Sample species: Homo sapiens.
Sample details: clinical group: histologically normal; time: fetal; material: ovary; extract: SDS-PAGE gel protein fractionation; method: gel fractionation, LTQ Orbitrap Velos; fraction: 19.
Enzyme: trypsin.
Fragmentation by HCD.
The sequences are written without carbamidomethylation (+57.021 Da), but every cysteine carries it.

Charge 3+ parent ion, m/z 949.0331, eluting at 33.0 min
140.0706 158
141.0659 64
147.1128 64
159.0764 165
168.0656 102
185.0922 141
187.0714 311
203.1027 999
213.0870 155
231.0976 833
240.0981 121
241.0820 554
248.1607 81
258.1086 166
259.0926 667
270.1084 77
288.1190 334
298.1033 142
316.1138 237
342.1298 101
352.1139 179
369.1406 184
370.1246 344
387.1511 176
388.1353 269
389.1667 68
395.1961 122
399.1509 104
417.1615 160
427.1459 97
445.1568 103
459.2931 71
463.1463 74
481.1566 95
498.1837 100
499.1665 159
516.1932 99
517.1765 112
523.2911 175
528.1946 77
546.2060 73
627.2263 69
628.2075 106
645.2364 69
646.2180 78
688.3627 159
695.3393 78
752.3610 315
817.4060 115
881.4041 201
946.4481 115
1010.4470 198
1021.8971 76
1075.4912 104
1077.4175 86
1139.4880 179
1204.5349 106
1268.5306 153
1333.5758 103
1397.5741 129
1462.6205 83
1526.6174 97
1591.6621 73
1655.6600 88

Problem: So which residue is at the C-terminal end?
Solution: Lysine [K].

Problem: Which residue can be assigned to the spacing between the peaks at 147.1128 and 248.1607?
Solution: Subtraction gives 101.0479, which matches the residue mass of threonine (T) (101.0477).

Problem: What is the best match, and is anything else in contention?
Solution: TEGEEEQEEEEEEEEEEGGDKM(+15.99)TK [near certain, 99%]

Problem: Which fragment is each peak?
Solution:
147.1128 → y1
248.1607 → y2
395.1961 → y3
523.2911 → y4
695.3393 → y6
752.3610 → y7
881.4041 → y8
1010.4470 → y9
1139.4880 → y10
1268.5306 → y11
1397.5741 → y12
1526.6174 → y13
1655.6600 → y14
1021.8971 → y17^2
231.0976 → b2
288.1190 → b3
417.1615 → b4
546.2060 → b5
459.2931 → y4-CH4SO
688.3627 → y7-CH4SO
817.4060 → y8-CH4SO
946.4481 → y9-CH4SO
1075.4912 → y10-CH4SO
1204.5349 → y11-CH4SO
1333.5758 → y12-CH4SO
1462.6205 → y13-CH4SO
1591.6621 → y14-CH4SO
1077.4175 → y18-NH3^2
213.0870 → b2-H2O
270.1084 → b3-H2O
399.1509 → b4-H2O
528.1946 → b5-H2O
203.1027 → a2
389.1667 → a4
159.0764 → internal-EG-CO
187.0714 → internal-EG
240.0981 → internal-EQ-H2O
241.0820 → internal-EE-H2O
258.1086 → internal-EQ
259.0926 → internal-EE
298.1033 → internal-EGE-H2O
316.1138 → internal-EGE
369.1406 → internal-EEQ-H2O
370.1246 → internal-EEE-H2O
387.1511 → internal-EEQ
388.1353 → internal-EEE
445.1568 → internal-EGEE
516.1932 → internal-EEEQ
517.1765 → internal-EEEE

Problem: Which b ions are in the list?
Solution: b2, b3, b4 and b5.

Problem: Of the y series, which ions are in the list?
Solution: y1, y2, y3, y4, y6, y7, y8, y9, y10, y11, y12, y13, y14 and y17.

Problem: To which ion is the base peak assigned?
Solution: The ion a2 accounts for m/z 203.1027: the first 2 residues (TE), charge 1+, minus CO.